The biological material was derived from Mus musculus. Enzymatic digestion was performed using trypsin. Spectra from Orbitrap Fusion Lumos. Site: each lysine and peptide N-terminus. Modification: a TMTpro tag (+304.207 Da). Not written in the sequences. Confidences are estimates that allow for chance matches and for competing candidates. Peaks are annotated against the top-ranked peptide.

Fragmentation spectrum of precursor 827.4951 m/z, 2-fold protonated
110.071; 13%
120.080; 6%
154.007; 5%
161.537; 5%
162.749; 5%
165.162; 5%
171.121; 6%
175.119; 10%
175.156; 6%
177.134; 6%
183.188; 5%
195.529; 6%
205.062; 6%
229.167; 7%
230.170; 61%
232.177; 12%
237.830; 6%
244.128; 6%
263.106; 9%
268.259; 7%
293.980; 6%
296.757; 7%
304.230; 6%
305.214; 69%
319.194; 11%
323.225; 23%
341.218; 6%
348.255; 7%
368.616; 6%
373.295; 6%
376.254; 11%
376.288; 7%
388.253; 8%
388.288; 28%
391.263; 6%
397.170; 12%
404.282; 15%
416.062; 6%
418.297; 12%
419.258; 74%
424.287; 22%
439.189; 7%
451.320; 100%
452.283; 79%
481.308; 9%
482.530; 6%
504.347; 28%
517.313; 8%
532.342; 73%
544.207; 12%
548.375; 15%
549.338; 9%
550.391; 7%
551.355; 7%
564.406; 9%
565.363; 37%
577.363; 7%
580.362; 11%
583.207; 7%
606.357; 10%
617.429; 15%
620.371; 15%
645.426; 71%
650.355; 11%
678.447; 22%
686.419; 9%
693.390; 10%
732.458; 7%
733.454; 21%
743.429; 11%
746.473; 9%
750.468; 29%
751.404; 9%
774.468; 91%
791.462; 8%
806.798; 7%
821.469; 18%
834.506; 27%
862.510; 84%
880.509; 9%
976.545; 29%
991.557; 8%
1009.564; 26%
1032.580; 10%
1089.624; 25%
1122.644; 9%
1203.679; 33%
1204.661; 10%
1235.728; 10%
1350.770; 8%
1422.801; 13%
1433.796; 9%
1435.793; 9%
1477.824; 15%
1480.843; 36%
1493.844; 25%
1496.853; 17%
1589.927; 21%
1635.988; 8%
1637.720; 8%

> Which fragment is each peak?
451.320: y1, 565.363: y2, 678.447: y3, 1009.564: y5, 1122.644: y6, 1235.728: y7, 419.258: b1, 532.342: b2, 645.426: b3, 774.468: b4, 976.545: b5, 1089.624: b6, 1203.679: b7, 862.510: y4-H2O, 991.557: y5-H2O, 391.263: a1, 504.347: a2, 617.429: a3, 746.473: a4, 305.214: whole tag

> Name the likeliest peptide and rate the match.
NLIEW[+15.9949]LNK, probability 90%

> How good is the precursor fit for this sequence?
Computed m/z 827.4946, giving +0.6 ppm error.

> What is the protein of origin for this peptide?
Carboxymethylenebutenolidase homolog (Cmbl, Q8R1G2), residues 236 to 243.

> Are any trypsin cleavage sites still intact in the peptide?
Count: 0.

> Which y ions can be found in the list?
y1, y2, y3, y5, y6 and y7.